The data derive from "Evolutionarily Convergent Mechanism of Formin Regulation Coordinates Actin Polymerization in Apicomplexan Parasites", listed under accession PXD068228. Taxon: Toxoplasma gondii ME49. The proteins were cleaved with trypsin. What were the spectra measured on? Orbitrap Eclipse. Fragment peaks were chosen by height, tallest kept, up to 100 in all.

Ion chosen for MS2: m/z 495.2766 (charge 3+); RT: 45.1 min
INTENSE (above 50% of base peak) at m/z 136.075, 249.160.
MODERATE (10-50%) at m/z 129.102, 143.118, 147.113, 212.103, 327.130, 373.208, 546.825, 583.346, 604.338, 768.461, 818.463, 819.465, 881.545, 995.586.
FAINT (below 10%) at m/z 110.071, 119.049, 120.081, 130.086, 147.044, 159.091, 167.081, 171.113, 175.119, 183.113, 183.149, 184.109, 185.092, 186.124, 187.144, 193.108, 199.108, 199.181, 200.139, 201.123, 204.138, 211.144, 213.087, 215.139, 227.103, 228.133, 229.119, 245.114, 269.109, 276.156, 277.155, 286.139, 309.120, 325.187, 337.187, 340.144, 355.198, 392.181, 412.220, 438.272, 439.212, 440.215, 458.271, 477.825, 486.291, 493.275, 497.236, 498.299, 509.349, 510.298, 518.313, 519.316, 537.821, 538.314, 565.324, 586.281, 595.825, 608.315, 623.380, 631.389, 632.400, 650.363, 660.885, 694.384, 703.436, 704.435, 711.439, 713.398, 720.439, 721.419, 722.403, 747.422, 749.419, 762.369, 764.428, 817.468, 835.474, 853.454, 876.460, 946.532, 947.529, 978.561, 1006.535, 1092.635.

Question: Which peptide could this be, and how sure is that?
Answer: {"YIDPNLGKPLPEK": "99%"}

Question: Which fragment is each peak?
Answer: y1-H2O at 129.102, y1-NH3 at 130.086, Imm-Y at 136.075, int(LG-CO) at 143.118, y1 at 147.113, int(LG) at 171.113, int(PL-CO) at 183.149, int(PN-CO) at 184.109, int(DP-CO) at 185.092, int(GK) at 186.124, int(PE-CO) at 199.108, int(NL-CO) at 200.139, int(ID-CO) at 201.123, int(PL) at 211.144, int(PN) at 212.103, int(DP) at 213.087, int(PE) at 227.103, int(NL) at 228.133, int(ID) at 229.119, a2 at 249.160, y2 at 276.156, b2 at 277.155, int(PNL) at 325.187, int(DPN) at 327.130, y3-H2O at 355.198, y3 at 373.208, b3 at 392.181, int(IDPN) at 440.215, y4 at 486.291, y9(2+) at 498.299, y10-H2O(2+) at 537.821, y10-NH3(2+) at 538.314, y10(2+) at 546.825, y5 at 583.346, y11(2+) at 604.338, y12(2+) at 660.885, y6 at 711.439, y7 at 768.461, y8 at 881.545, y9-NH3 at 978.561, y9 at 995.586, y10 at 1092.635
Probable second peptide in the scan: HMAVFWAK, 2+, precursor 495.25. Ions: b2 at 269.109, b3 at 340.144, b4 at 439.212, b5 at 586.281, y5 at 650.363